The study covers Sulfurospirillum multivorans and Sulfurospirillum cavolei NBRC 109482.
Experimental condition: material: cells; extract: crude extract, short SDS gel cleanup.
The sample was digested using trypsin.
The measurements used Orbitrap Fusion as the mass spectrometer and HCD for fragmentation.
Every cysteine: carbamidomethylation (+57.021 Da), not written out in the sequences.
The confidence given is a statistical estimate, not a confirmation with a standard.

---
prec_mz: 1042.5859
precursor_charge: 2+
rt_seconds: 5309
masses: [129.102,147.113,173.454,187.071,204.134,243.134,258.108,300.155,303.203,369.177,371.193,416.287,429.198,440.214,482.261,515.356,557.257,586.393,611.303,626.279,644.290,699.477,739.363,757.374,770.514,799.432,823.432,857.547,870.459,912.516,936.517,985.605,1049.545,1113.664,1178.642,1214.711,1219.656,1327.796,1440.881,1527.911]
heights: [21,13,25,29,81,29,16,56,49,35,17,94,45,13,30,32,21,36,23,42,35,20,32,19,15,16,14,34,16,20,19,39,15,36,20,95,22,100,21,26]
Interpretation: DALEQSILTQQSALAVLVGK
Posterior probability: 0.99
Modified residues: none; Chemical formula: C91H158N24O31; Bonds covered: 18 of 19; Protein match: RND efflux system, outer membrane lipoprotein, CmeC (SMUL_1361, A0AA86AN05); Position in protein: 229-248; Measured neutral mass: 2083.157 Da; Order not shown by the fragments: D1-A2
Annotation:
129.102 y1-H2O
147.113 y1
187.071 b2
204.134 y2
243.134 int LE
258.108 int EQ
300.155 b3
303.203 y3
371.193 int LEQ
416.287 y4
429.198 b4
515.356 y5
557.257 b5
586.393 y6
626.279 b6-H2O
644.290 b6
699.477 y7
739.363 b7-H2O
757.374 b7
770.514 y8
857.547 y9
870.459 b8
985.605 y10
1113.664 y11
1214.711 y12
1327.796 y13
1440.881 y14
1527.911 y15